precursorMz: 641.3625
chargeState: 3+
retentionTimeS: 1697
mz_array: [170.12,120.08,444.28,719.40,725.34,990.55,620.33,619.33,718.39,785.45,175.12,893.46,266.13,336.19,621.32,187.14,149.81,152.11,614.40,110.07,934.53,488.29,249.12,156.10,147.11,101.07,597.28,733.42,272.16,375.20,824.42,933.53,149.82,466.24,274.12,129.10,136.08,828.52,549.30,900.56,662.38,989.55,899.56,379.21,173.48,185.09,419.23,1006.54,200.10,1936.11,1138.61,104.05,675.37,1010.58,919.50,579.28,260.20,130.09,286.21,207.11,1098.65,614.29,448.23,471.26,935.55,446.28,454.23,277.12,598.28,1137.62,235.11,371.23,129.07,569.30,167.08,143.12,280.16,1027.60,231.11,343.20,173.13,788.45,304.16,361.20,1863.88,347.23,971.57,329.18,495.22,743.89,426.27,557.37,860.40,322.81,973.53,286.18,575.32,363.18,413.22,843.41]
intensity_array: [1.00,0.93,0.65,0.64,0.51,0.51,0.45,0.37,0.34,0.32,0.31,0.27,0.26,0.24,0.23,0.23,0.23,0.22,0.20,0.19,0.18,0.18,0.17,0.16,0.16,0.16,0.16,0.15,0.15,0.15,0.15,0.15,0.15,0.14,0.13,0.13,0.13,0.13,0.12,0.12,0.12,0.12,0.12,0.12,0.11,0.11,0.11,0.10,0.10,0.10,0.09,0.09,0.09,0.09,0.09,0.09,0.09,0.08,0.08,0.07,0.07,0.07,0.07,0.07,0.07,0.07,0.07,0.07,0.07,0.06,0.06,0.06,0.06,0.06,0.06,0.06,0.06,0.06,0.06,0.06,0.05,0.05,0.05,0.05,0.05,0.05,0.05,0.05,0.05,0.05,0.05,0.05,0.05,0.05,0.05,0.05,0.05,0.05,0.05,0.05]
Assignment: HQISMQVAQAK[hydroxyisobutyryl]GLPSLK
Confidence: good, 90%
Formula: C84H144N24O25S
Precursor mass error: +10.5 ppm
Intensity explained: 27%
Species: Mus musculus
Observed mass: 1921.066 Da
Matched peaks: imm(Q) 101.07 | imm(M) 104.05 | imm(H) 110.07 | y1-H2O 129.10 | y1-NH3 130.09 | y1 147.11 | y2 260.20 | b2 266.13 | QIS internal 329.18 | AK[hydroxyisobutyryl]G internal 343.20 | y3 347.23 | b3-H2O 361.20 | b6++ 363.18 | b3 379.21 | y4-H2O 426.27 | y4 444.28 | b8++ 448.23 | b4 466.24 | QAK[hydroxyisobutyryl]G internal 471.26 | y5 557.37 | b5-H2O 579.28 | b5 597.28 | y6 614.40 | b6 725.34 | b7 824.42 | y7 828.52 | y8 899.56 | y8 13C 900.56 | y9-NH3 1010.58 | y10 1098.65

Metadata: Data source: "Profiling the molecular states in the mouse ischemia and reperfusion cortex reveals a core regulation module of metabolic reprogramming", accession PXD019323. The sample originates from Mus musculus. enzyme=trypsin. Instrument: Q Exactive Plus; fragmentation: HCD.